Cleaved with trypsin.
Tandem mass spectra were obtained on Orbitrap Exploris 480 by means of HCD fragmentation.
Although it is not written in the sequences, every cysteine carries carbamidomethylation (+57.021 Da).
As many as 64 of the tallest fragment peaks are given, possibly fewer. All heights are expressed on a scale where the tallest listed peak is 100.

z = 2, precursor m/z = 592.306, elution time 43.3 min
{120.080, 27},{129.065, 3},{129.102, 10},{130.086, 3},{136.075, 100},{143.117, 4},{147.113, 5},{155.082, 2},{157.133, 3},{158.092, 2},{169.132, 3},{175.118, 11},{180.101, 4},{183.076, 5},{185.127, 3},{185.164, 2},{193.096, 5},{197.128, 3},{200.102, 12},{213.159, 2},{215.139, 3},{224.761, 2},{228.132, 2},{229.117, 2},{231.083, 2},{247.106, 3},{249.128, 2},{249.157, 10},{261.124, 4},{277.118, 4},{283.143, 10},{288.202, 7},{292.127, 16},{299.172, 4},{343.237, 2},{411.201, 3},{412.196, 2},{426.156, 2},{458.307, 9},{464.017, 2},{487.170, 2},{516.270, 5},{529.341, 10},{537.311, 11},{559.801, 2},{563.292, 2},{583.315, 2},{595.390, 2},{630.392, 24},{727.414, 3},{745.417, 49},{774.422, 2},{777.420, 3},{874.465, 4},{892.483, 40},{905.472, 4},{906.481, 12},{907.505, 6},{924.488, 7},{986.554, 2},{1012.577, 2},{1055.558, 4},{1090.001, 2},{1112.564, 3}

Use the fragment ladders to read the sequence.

Since the precursor at m/z 592.306 has charge 2+, its neutral mass is 1182.597 Da.

y-ion ladder, read starting at the C-terminus, from H2O plus a proton (19.018):
y1 175.118: +156.100 = R
y2 288.202: +113.084 = L/I
y4 458.307: +170.105 = a gap, perhaps A + V, or G + L/I
y5 529.341: +71.034 = A
y6 630.392: +101.051 = T
y7 745.417: +115.025 = D
y8 892.483: +147.066 = F
y9 1055.558: +163.075 = Y
y10 1112.564: +57.006 = G
Step from the final y ion to the whole peptide (MH+): 71.04 = A

From the N-terminus, the b series, with one proton (1.007) as its origin:
b 129.065: +128.058 = a gap, perhaps Q, or A + G
b 292.127: +163.062 = Y

From these steps alone: AGYFDTA[170.105 Da]LR. L = Leu or Ile.

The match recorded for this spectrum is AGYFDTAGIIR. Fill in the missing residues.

- GI: calculated 170.106, observed 170.105
The whole peptide comes to 1182.603 Da, against 1182.597 measured.

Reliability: very strong
Ion assignments: 120.080 = immonium F | 129.065 = b2+ | 136.075 = immonium Y | 158.092 = y1-NH3+ | 175.118 = y1+ | 288.202 = y2+ | 292.127 = b3+ | 458.307 = y4+ | 529.341 = y5+ | 630.392 = y6+ | 727.414 = y7-H2O+ | 745.417 = y7+ | 874.465 = y8-H2O+ | 892.483 = y8+ | 1055.558 = y9+ | 1112.564 = y10+